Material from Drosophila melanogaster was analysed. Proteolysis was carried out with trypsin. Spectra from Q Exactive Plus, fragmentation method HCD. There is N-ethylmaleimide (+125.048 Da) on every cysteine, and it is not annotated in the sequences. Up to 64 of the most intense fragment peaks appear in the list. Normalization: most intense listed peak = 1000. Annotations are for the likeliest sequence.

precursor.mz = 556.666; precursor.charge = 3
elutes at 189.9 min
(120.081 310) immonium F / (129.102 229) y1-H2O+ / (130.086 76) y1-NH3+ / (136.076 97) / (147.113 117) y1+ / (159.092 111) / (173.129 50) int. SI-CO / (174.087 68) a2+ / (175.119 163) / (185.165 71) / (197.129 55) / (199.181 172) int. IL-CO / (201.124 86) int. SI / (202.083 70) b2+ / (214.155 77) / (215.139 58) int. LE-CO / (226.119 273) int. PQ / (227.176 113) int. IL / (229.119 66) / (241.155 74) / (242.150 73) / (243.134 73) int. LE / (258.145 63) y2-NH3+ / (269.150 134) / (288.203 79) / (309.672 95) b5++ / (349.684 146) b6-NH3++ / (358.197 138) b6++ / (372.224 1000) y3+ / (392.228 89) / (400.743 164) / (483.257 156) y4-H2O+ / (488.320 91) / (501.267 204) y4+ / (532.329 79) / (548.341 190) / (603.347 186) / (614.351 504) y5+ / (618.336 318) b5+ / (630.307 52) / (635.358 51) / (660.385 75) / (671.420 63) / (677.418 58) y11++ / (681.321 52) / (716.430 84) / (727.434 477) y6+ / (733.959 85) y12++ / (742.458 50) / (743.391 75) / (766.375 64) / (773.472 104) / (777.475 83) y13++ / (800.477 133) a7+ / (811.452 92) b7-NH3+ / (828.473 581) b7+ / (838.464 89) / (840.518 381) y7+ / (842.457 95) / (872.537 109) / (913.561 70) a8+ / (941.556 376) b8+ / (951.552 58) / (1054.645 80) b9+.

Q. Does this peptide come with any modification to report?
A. Negative.

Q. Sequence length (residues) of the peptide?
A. A total of 14 residues.

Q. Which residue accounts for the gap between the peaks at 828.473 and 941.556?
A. The separation is 113.083, consistent with leucine or isoleucine (L/I) at residue mass 113.084.

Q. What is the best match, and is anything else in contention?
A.
#1 NSIRFPILILEPQK (0.99)

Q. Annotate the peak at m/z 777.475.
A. The ion at m/z 777.475 is y13++, corresponding to the last 13 residues (SIRFPILILEPQK), charge 2+.

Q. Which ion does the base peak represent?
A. Ion y3+ is the peak at m/z 372.224: the last 3 residues (PQK), charge 1+.

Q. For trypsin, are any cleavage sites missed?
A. Count: 1. Location: after R4.

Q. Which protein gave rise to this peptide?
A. FI02066p (Pk92B-RC, B9EQQ2), residues 461 to 474; number of other genes with the same peptide: 2.